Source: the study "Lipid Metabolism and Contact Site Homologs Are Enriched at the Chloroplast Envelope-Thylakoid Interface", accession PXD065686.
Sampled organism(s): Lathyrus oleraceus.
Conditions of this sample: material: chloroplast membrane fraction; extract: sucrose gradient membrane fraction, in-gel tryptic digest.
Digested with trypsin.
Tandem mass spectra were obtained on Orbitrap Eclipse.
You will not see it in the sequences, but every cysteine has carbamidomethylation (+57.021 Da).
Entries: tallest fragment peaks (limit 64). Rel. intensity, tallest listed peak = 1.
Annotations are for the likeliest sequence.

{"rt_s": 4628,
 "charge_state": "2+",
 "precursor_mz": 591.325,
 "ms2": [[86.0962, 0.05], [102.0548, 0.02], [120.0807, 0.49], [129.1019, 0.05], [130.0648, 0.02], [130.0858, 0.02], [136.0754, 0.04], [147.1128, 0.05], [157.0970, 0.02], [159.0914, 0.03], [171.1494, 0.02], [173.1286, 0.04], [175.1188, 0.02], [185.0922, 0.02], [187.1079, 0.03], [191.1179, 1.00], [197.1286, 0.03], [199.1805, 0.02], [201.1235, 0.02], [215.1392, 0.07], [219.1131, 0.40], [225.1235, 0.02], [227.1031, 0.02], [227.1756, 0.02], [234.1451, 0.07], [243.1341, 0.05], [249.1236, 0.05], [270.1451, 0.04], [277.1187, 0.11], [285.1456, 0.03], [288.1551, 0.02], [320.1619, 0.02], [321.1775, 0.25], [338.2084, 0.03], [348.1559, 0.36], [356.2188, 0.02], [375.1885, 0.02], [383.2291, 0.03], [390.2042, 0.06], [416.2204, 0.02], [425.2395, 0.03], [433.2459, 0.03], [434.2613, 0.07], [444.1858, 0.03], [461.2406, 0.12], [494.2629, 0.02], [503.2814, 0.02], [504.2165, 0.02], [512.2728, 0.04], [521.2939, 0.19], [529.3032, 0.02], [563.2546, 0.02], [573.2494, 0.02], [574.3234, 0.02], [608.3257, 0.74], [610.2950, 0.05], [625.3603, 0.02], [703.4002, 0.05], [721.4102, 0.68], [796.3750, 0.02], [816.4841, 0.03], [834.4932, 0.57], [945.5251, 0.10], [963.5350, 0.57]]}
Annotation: 191.1179 a2 | 608.3257 y6 | 721.4102 y7 | 963.5350 y9 | 834.4932 y8 | 120.0807 immonium F | 219.1131 b2 | 348.1559 b3 | 321.1775 y3 | 521.2939 y5 | 461.2406 b4 | 277.1187 internal-FE | 945.5251 y9-H2O | 234.1451 y2 | 434.2613 y4 | 215.1392 internal-EL-CO | 390.2042 internal-FEL | 243.1341 internal-EL | 129.1019 y1-H2O | 86.0962 immonium L/I | 249.1236 internal-FE-CO | 147.1128 y1 | 703.4002 y7-H2O | 270.1451 internal-LSS-H2O | 173.1286 internal-LS-CO | 338.2084 internal-ELL-H2O | 433.2459 a4 | 816.4841 y8-H2O | 130.0858 y1-NH3 | 201.1235 internal-LS | 102.0548 immonium E | 199.1805 internal-LL-CO | 356.2188 internal-ELL | 227.1756 internal-LL | 375.1885 internal-SSIS | 574.3234 b5 | 225.1235 internal-EL-H2O | 503.2814 y5-H2O | 288.1551 internal-LSS | 320.1619 a3
Shortlist:
1. AFELLSSISSK (very high)
Monoisotopic mass: 1180.6340 Da | Share of listed intensity explained: 91% | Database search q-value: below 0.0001 | Neutral mass: 1180.635 Da | Stretches of unproven order: A1-F2